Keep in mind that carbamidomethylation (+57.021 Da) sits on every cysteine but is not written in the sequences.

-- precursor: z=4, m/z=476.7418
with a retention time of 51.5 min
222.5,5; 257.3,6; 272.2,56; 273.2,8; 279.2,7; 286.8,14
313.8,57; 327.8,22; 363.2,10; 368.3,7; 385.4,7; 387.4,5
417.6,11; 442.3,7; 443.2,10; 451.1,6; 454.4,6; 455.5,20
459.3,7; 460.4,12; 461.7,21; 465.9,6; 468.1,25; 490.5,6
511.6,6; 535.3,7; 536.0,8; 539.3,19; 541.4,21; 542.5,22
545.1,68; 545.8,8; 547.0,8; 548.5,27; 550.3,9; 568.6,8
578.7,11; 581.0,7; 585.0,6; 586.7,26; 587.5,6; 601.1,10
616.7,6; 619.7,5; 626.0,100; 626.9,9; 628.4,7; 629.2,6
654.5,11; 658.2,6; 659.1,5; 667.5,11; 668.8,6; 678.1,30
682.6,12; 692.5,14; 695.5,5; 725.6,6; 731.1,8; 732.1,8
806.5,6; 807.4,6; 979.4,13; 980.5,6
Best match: AVRDVLNN(+0.98)DKEVYDPR [50%] / AVRDVLN(+0.98)NDKEVYDPR [40%]
Same sequence; the site is what is uncertain.
Species: Staphylococcus aureus
Observed mass: 1902.938 Da
Annotation, assuming the first: 626.0 (y10^2), 545.1 (b14^3), 272.2 (y2), 678.1 (b12^2), 327.8 (b6^2), 541.4 (b5), 455.5 (y11^3), 682.6 (y11^2), 578.7 (y14^3), 654.5 (b6), 417.6 (y10^3), 550.3 (y4), 628.4 (b11^2), 511.6 (y8^2), 387.4 (y3)

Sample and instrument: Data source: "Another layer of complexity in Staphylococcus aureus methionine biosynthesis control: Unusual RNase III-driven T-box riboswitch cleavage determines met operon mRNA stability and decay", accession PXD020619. Origin (species): Staphylococcus aureus subsp. aureus str. Newman. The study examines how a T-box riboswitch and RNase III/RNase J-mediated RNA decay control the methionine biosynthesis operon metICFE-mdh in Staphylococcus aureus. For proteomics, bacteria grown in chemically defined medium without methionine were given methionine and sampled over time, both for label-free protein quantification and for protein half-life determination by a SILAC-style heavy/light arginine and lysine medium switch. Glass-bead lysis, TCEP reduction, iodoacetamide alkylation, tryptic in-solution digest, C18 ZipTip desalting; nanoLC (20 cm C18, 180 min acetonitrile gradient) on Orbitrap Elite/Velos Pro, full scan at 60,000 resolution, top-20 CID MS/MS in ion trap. Sample details: strain: Newman; material: cells; medium: chemically defined medium without methionine; treatment: methionine addition after methionine deprivation; dose: 10 mM methionine; time: 240 min after methionine addition; method: Orbitrap Elite, label-free. For digestion, trypsin was used. Fragmentation: CID. Fragment tolerance: 0.5 m/z.